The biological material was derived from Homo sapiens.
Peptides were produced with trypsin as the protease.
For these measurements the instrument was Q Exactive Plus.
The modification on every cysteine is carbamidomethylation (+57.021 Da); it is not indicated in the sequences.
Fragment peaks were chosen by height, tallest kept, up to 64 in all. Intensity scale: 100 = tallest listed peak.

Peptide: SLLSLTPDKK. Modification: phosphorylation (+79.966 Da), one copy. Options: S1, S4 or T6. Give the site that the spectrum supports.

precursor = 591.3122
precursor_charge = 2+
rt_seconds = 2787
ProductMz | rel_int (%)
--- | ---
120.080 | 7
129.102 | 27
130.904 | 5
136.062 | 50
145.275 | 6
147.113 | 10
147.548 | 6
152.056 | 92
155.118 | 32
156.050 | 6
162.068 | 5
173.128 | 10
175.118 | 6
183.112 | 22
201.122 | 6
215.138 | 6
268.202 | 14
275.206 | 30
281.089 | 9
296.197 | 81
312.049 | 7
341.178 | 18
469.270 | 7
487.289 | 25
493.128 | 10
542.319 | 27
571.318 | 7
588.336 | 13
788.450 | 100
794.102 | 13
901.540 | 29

Modification at S1 explains b2 at 281.089, y7 at 788.450 and y8 at 901.540; modification at S4 does not. S1 accounts for y5 at 588.336, y7 at 788.450 and y8 at 901.540, which T6 cannot do. S1 carries the modification: S(ph)LLSLTPDKK.

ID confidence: 99%
Explained peaks:
* 129.102 = y1-H2O
* 147.113 = y1
* 173.128 = internal-LS-CO
* 183.112 = b2-H3PO4
* 201.122 = internal-LS
* 215.138 = internal-LT
* 275.206 = y2
* 281.089 = b2
* 296.197 = b3-H3PO4
* 469.270 = y4-H2O
* 487.289 = y4
* 542.319 = parent-H3PO4^2
* 588.336 = y5
* 788.450 = y7
* 901.540 = y8